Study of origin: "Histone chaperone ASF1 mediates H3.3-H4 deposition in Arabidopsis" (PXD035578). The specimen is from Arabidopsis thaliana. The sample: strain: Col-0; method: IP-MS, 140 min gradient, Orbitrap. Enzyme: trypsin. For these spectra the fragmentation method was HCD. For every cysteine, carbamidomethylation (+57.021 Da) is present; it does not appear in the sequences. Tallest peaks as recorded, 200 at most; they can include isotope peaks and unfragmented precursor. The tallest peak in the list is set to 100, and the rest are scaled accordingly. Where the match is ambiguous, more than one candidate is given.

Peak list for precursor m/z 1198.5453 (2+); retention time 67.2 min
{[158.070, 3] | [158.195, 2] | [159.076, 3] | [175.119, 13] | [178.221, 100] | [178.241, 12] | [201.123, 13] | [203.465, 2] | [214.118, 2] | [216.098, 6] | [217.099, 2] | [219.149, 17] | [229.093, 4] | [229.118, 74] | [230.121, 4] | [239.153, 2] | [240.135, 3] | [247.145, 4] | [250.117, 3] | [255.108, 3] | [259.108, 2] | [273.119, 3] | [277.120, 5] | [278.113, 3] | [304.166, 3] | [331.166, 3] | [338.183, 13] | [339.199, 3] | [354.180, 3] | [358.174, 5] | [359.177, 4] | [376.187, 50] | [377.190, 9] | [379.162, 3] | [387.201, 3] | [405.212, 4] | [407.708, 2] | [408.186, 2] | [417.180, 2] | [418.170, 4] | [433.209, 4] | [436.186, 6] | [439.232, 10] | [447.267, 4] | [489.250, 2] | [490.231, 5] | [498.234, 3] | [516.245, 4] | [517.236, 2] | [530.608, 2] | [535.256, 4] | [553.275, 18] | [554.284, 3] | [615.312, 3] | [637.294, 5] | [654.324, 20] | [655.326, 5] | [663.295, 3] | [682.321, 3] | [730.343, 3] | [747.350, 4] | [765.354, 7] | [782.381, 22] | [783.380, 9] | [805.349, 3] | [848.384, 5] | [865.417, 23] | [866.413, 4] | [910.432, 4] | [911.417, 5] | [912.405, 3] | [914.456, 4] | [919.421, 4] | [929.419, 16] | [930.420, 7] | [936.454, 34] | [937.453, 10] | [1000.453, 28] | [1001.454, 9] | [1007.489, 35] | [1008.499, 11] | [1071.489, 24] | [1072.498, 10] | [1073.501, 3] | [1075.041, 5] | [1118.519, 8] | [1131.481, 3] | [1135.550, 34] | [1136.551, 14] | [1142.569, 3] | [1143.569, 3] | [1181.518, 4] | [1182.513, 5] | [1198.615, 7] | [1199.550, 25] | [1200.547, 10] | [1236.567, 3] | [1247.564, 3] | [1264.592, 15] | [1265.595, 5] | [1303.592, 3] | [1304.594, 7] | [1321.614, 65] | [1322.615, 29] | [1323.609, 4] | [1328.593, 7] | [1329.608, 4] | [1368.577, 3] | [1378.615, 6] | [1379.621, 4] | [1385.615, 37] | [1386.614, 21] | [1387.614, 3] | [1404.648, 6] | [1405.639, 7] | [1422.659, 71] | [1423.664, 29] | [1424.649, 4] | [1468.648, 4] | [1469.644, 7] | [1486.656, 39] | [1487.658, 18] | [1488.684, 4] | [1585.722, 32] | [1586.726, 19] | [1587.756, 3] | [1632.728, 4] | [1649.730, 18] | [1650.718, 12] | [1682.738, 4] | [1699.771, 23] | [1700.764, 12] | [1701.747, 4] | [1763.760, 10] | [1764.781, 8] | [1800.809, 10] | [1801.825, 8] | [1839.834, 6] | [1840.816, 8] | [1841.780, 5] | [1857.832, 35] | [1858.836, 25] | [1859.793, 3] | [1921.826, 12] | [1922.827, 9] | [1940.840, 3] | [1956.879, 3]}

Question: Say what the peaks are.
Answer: 159.076 [int GT], 175.119 [y1], 201.123 [a2], 216.098 [int TN], 219.149 [int FV-CO], 229.118 [b2], 230.121 [b2 M+1], 247.145 [int FV], 250.117 [int NY-CO], 255.108 [int GTN-H2O], 259.108 [int EF-H2O], 273.119 [int GTN], 277.120 [int EF], 278.113 [int NY], 304.166 [int FVG], 338.183 [y2], 358.174 [b3-H2O], 376.187 [b3], 377.190 [b3 M+1], 379.162 [int TNY], 405.212 [int FVGT], 433.209 [int EFVG], 436.186 [int GTNY], 439.232 [y3], 553.275 [y4], 615.312 [b6-H2O], 637.294 [y5-NH3], 654.324 [y5], 655.326 [y5 M+1], 730.343 [b7-NH3], 765.354 [y6-NH3], 782.381 [y6], 783.380 [y6 M+1], 865.417 [y7-CH4SO], 866.413 [y7-CH4SO M+1], 910.432 [b8], 911.417 [y7-H2O], 929.419 [y7], 930.420 [y7 M+1], 936.454 [y8-CH4SO], 937.453 [y8-CH4SO M+1], 1000.453 [y8], 1001.454 [y8 M+1], 1007.489 [y9-CH4SO], 1008.499 [y9-CH4SO M+1], 1071.489 [y9], 1072.498 [y9 M+1], 1073.501 [y9 M+2], 1135.550 [y10-CH4SO], 1136.551 [y10-CH4SO M+1], 1182.513 [y10-NH3], 1264.592 [y11-CH4SO], 1265.595 [y11-CH4SO M+1], 1321.614 [y12-CH4SO], 1322.615 [y12-CH4SO M+1], 1323.609 [y12-CH4SO M+2], 1328.593 [y11], 1368.577 [y12-NH3], 1378.615 [b13-H2O], 1379.621 [b13-H2O M+1], 1385.615 [y12], 1386.614 [y12 M+1], 1387.614 [y12 M+2], 1422.659 [y13-CH4SO], 1423.664 [y13-CH4SO M+1], 1468.648 [y13-H2O], 1469.644 [y13-NH3], 1486.656 [y13], 1487.658 [y13 M+1], 1585.722 [y14-CH4SO], 1586.726 [y14-CH4SO M+1], 1649.730 [y14], 1699.771 [y15-CH4SO], 1700.764 [y15-CH4SO M+1], 1763.760 [y15], 1800.809 [y16-CH4SO], 1801.825 [y16-CH4SO M+1], 1857.832 [y17-CH4SO], 1858.836 [y17-CH4SO M+1], 1921.826 [y17], 1922.827 [y17 M+1], 1940.840 [b18-NH3]

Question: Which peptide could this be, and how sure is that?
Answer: VEFVGTNYTGEQAAM[+15.9949]QTNTYR [0.99]

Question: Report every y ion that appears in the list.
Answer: y1, y2, y3, y4, y5, y6, y7, y8, y9, y11, y12, y13, y14, y15 and y17.

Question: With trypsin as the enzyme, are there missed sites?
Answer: No site was missed.